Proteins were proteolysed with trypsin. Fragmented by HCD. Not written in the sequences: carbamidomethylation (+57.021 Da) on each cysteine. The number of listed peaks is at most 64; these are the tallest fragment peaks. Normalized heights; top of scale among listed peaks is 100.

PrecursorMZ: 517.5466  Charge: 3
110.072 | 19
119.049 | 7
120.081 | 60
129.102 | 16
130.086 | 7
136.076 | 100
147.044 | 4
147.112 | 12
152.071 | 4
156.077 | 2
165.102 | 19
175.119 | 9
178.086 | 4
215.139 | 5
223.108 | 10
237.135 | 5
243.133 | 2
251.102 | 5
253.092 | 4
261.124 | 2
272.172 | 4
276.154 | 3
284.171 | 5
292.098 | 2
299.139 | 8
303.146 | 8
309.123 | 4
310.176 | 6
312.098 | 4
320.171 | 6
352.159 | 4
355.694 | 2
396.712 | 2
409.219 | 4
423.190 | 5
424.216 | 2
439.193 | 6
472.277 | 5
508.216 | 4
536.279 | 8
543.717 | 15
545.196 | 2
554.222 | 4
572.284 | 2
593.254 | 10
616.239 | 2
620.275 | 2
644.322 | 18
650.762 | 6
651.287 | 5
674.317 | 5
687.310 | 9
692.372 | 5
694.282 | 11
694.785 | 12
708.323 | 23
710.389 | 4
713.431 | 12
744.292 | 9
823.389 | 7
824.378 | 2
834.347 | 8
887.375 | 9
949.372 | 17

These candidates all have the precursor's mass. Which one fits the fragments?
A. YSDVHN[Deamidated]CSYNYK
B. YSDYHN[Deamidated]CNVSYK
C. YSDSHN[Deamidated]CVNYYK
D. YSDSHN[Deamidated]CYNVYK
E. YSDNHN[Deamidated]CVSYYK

A (YSDVHN[Deamidated]CSYNYK).

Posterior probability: 0.99
Explained peaks:
110.072	imm. H
129.102	y1-H2O
130.086	y1-NH3
136.076	imm. Y
147.112	y1
223.108	a2
251.102	b2
310.176	y2
352.159	int(DVH)
424.216	y3
439.193	int(SDVH)
543.717	y8++
593.254	y9++
650.762	y10++
674.317	y5
694.282	y11++
694.785	y11++ 13C
834.347	y6
949.372	y7